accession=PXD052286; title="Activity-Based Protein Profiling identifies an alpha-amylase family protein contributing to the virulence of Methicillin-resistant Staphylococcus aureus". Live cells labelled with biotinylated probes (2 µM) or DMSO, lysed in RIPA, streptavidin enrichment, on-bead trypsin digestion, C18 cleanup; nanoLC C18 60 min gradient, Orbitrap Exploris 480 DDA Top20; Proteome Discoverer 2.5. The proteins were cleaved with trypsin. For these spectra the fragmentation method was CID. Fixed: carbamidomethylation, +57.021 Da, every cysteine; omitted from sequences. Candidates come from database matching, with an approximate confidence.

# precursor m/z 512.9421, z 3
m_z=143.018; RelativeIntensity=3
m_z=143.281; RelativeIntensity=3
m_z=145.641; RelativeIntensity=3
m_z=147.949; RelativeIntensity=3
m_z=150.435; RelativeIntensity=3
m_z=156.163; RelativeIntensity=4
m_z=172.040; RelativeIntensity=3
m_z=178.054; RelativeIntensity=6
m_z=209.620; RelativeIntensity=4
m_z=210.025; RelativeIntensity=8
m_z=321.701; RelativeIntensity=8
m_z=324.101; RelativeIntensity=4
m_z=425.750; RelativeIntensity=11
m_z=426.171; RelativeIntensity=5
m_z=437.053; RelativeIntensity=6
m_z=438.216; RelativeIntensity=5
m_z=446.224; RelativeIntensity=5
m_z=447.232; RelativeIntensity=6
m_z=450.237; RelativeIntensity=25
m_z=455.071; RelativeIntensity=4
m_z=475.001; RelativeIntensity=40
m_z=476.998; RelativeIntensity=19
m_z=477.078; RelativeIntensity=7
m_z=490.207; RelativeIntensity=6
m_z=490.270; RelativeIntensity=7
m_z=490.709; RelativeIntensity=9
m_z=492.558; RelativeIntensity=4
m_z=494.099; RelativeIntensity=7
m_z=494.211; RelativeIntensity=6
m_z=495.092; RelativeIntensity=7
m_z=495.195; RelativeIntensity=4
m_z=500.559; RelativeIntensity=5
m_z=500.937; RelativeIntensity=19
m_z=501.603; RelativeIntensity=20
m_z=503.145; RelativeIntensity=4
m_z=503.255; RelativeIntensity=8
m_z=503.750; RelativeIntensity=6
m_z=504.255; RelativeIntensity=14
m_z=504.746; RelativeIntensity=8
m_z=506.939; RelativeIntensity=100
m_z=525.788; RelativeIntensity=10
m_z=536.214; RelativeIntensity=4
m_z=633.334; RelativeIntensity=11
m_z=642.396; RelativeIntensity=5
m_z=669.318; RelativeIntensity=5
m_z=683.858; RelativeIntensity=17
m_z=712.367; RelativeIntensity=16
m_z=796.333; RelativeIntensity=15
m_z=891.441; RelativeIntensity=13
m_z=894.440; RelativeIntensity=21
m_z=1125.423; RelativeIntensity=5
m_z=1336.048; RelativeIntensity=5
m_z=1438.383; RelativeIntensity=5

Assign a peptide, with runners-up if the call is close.
IGTNTAEAHPVIASR (confidence 99%)

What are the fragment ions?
{"321.70": "y6(2+)", "425.75": "y8(2+)", "490.27": "y9(2+)", "506.94": "precursor-18(3+)", "525.79": "y10(2+)", "633.33": "y12(2+)", "642.40": "y6", "669.32": "b7-18", "683.86": "y13(2+)", "712.37": "y14(2+)"}

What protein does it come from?
Putative formate dehydrogenase SAV2309 (SAV2309, Q931G2), residues 423 to 437.

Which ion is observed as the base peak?
The annotation at m/z 506.939 is precursor-18(3+), which stands for the whole peptide after loss of water.

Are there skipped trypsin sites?
None were missed.